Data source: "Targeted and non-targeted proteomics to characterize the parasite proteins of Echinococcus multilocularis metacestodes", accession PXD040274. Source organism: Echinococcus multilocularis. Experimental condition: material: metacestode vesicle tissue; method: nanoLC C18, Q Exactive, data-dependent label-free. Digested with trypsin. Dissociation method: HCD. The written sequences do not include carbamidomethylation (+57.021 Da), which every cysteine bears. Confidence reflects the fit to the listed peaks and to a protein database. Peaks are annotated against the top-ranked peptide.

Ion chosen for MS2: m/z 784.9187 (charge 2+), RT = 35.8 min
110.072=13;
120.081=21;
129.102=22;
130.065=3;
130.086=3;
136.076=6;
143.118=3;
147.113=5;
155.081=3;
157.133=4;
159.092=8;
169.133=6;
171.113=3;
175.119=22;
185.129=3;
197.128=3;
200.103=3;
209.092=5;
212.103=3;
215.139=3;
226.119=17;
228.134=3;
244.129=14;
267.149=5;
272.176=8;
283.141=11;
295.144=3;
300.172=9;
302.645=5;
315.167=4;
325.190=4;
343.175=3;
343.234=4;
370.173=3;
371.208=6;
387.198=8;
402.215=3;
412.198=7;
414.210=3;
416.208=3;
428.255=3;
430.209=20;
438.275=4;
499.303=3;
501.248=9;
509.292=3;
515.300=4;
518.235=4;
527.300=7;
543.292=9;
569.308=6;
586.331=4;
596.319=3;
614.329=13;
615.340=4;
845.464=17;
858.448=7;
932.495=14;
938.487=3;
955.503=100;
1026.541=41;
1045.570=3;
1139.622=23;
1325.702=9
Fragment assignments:
175.119 → y1 +R
387.198 → y3 +PD
518.235 → y4 +M
858.448 → y8
955.503 → y9 +P
1026.541 → y10 +A
1139.622 → y11 +L
1325.702 → y12 +W
244.129 → b2 +DK
430.209 → b3 +W
543.292 → b4 +L
614.329 → b5 +A
370.173 → y3-NH3
226.119 → b2-H2O
412.198 → b3-H2O
596.319 → b5-H2O
402.215 → a3
515.300 → a4
586.331 → a5
143.118 → internal-GL-CO
155.081 → internal-PG
157.133 → internal-LA-CO
171.113 → internal-GL
185.129 → internal-LA
212.103 → internal-PGG
228.134 → internal-GGL
272.176 → internal-WL-CO
283.141 → internal-APGG
300.172 → internal-WL
371.208 → internal-WLA
499.303 → internal-KWLA
569.308 → internal-PGGLIM
159.092 → immonium W
Sequence: DKWLAPGGLIMPDR, 0.99
Elemental formula: C71H113N19O19S | Precursor error: +3.0 ppm | Intensity explained: 67% | Bond coverage: 8 of 13 | Source protein: type I protein arginine methyltransferase (EmuJ_001035900, A0A068YK34) | Position in protein: 156-169 | Taxon: Echinococcus multilocularis | Precursor neutral mass: 1567.823 Da